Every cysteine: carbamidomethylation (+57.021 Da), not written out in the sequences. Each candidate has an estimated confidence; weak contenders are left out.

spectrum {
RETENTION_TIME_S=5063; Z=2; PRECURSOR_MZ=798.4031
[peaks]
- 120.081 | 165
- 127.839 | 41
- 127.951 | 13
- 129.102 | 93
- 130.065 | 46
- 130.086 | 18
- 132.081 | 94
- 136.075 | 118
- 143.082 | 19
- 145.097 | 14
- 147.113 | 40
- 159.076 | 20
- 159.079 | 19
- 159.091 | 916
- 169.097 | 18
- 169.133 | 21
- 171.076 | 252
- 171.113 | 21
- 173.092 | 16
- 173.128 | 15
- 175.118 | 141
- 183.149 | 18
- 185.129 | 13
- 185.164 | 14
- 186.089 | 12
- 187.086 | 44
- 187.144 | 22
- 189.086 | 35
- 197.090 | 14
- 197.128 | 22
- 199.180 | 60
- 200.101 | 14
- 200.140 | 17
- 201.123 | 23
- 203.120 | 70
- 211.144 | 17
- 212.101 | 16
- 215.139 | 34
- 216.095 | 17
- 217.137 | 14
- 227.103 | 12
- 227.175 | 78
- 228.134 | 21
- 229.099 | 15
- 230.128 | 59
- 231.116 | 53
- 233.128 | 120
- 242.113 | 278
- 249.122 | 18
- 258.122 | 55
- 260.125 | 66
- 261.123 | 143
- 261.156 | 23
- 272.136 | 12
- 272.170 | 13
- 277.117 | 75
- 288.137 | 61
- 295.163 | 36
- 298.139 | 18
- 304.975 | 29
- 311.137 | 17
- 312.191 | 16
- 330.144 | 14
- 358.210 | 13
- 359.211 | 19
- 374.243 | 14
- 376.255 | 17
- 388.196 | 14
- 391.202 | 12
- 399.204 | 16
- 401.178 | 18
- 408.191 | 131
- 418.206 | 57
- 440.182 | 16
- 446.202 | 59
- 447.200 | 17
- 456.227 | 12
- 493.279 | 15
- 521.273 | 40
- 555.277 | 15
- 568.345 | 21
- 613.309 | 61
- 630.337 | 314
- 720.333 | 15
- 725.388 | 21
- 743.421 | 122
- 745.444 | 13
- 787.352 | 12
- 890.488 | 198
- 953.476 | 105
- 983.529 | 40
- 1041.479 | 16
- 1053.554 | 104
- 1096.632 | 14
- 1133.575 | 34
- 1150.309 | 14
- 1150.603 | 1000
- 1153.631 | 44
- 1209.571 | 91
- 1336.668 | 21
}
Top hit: STAWPYFLPMLNR, probability 99%
PTMs: none | Monoisotopic mass: 1594.7966 Da | Matched intensity: 71% | Backbone bonds with an ion: 8 of 12 | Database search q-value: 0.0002 | Protein: V-type proton ATPase subunit H (Atp6v1h, Q8BVE3) | Species: Mus musculus | Order taken from the database: S1-T2, P9-N12
Annotation:
ion	m/z
Imm-F	120.081
Imm-Y	136.075
internal TA-28	145.097
Imm-W	159.091
b2-18	171.076
internal TA	173.092
y1	175.118
internal LP-28	183.149
b2	189.086
internal LN-28	200.140
internal LP	211.144
internal LN	228.134
internal PM	229.099
internal AW-28	230.128
internal PY-28	233.128
b3-18	242.113
internal AW	258.122
b3	260.125
internal PY	261.123
y2-17	272.136
internal YF	311.137
internal FLP	358.210
internal PYF	408.191
a4	418.206
b4	446.202
internal WPY	447.200
internal PMLN	456.227
internal PYFL	521.273
y5-17	613.309
y5	630.337
y6	743.421
y7	890.488
y8	1053.554
y9-17	1133.575
y9	1150.603

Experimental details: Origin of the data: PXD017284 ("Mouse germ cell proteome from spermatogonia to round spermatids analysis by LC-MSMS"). Sample: Mus musculus. Conditions of this sample: material: male germ cells; fraction: fraction 5. The sample was digested using trypsin. Fragmentation was carried out by HCD, with Q Exactive HF as the instrument.